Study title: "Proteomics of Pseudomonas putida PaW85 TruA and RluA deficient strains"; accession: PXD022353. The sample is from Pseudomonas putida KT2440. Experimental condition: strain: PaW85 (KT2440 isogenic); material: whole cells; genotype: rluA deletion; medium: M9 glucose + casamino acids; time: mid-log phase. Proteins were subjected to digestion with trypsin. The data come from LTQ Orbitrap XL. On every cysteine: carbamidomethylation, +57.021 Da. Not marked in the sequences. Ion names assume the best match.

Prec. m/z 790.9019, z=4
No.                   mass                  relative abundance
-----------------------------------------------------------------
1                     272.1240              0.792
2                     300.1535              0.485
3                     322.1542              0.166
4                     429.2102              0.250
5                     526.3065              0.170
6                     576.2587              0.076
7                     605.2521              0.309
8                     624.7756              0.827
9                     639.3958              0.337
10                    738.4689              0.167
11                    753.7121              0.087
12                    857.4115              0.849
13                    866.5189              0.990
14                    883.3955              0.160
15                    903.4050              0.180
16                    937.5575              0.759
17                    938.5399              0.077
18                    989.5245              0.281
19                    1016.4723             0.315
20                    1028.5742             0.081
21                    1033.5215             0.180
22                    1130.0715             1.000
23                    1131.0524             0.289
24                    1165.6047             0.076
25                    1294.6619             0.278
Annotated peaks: b3 (272.1240); int. LAD (300.1535); y4 (526.3065); y5 (639.3958); y6 (738.4689); y21^3+ (753.7121); y8 (866.5189); b17-18^2+ (903.4050); y9 (937.5575); y19-17^2+ (1016.4723); y21^2+ (1130.0715); y22^2+ (1165.6047)
Leading candidate: GDVFLADIAPLQSEHDDSEALAGAVLTLHR
Confidence: probable
Formula: C138H218N38O47; Calculated mass: 3159.5837 Da; Share of listed intensity explained: 58%; Bond coverage: 8 of 29; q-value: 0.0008; Species: Pseudomonas putida; Precursor neutral mass: 3159.578 Da; Order not fixed by the main ion series: G1-V3, F4-I8, P10-L21, G23-A24, T27-R30